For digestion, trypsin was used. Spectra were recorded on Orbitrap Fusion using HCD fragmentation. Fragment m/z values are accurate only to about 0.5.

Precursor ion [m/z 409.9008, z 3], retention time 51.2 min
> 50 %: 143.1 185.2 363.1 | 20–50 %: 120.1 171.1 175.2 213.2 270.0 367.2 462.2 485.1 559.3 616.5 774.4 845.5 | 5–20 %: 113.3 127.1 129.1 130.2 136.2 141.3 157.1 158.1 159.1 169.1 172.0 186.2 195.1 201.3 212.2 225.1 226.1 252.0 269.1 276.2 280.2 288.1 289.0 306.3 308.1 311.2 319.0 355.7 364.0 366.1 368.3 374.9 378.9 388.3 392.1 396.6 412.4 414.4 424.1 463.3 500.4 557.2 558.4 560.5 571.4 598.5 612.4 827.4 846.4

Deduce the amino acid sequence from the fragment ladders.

Converting the precursor at m/z 409.9008 (3+) to neutral mass gives 1226.681 Da.

y series, C-terminal residue first, counted from water plus a proton (19.018):
y1 175.2: +156.2 = R
y2 306.3: +131.1 = M
y3 363.1: +56.8 = G
y4 462.2: +99.1 = V
y5 559.3: +97.1 = P
y6 616.5: +57.2 = G
y8 774.4: +157.9 = a gap that fits A + S, or G + T (order open)
y9 845.5: +71.1 = A
Step from the last y ion to MH+: 382.2 = a gap (residues unknown)

Stepping through the b ions from the N-terminus, beginning from a proton (1.007):
b2 171.1: +170.1 = a gap that fits A + V, or G + L/I (order open)
b3 270.0: +98.9 = V
b? 612.4: +342.4 = a gap that fits R + W (order open)

Joining the ladders at b 270.0 and y 845.5: 113.2 = L/I

What the steps support is [170.1 Da]VLA[157.9 Da]GPVGMR; they leave the rest open. Each L may be isoleucine.

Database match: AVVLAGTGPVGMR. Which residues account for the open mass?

AV accounts for the 170.1 gap (calc. 170.106).
GT accounts for the 157.9 gap (calc. 158.069).
Calculated mass 1226.681 Da; observed 1226.681 Da.

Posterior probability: 99%
Assigned peaks: y1 175.2, y2 306.3, y3 363.1, y4 462.2, y5 559.3, y5++ 280.2, y6 616.5, y8 774.4, y9 845.5, b2 171.1, b3 270.0, b7 612.4, y1-H2O 157.1, y2-H2O 288.1, b9-H2O++ 374.9, a2 143.1, y3 iso1 364.0, y4 iso1 463.3, y9 iso1 846.4